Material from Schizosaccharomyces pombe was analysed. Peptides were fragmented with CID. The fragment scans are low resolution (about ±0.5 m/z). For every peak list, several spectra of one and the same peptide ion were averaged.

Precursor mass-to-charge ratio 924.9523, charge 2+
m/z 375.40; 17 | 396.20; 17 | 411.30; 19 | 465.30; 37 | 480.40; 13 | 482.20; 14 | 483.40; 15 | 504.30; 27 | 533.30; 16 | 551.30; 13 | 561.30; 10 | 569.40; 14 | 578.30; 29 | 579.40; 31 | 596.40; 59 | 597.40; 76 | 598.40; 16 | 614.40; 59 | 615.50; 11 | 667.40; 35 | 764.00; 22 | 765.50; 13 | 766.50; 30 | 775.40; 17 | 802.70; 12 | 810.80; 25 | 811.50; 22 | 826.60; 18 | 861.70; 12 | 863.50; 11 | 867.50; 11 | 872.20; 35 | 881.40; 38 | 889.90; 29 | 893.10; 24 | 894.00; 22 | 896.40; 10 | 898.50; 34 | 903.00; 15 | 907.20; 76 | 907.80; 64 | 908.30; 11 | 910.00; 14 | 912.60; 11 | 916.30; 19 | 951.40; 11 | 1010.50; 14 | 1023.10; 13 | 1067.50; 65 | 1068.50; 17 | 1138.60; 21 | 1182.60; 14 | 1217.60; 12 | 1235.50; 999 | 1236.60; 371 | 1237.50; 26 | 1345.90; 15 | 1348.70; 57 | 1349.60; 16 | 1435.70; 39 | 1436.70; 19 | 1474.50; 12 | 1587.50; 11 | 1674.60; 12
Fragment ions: {"504.30": "y4", "667.40": "y5", "766.50": "y6", "881.40": "y7", "1067.50": "y9", "1138.60": "y10", "1235.50": "y11", "1348.70": "y12", "1435.70": "y13", "810.80": "y15(2+)", "614.40": "b6", "1182.60": "b12", "596.40": "b6-H2O", "597.40": "b6-NH3", "811.50": "a9", "598.40": "b6-NH3 13C", "615.50": "b6 13C", "1068.50": "y9 13C", "1236.60": "y11 13C", "1349.60": "y12 13C", "1436.70": "y13 13C"}
Suggested sequence: EVANSLPAGEDVYELSR [0.99]
PTMs: none; Molecular formula: C79H125N21O30; Intensity explained: 70%; Source protein: Protein transport protein sec1 (sec1, O94590); Residues: 465-481; Protein's organism: Schizosaccharomyces pombe; Residues whose order the peaks leave open: E1-V2, A3-N4, G9-E10, E14-R17